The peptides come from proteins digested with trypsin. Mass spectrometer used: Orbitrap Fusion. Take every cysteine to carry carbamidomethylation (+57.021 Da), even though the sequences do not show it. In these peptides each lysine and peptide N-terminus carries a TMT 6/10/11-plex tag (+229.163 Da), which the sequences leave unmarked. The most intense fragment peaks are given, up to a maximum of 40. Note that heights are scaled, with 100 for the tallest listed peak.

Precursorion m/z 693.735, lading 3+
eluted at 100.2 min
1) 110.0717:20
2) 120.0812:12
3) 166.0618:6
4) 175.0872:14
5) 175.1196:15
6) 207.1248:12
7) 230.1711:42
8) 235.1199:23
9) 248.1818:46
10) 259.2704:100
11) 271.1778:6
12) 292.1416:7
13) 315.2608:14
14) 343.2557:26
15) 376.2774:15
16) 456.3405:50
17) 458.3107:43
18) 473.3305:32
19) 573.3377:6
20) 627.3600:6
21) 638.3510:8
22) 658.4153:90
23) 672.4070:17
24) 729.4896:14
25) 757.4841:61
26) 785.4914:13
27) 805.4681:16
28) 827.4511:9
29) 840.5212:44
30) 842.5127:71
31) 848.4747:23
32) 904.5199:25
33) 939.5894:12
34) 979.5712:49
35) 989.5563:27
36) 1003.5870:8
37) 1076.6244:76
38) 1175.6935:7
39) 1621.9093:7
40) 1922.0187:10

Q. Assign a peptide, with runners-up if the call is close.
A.
1) ILW[Oxidation]VM[Oxidation]VPHGIVDAVLR | 90%

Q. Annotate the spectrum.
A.
658.4153,b3
1076.6244,y10
842.5127,y8
757.4841,b4
456.3405,b2
979.5712,y9
840.5212,b5-64
458.3107,y4
230.1711,intact tag
343.2557,b1
904.5199,b5
235.1199,internal-PH
110.0717,immonium H
672.4070,y6
175.1196,y1
315.2608,a1
729.4896,a4
785.4914,y7
207.1248,internal-PH-28
939.5894,b6-64
1003.5870,b6
1621.9093,b12
1175.6935,y11
292.1416,internal-PHG
573.3377,y5
271.1778,y2-17

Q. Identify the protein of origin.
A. Putative 6-phosphogluconate dehydrogenase YqeC (yqeC, P54448), residues 62 to 77.

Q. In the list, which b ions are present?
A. b1, b2, b3, b4, b5, b6 and b12.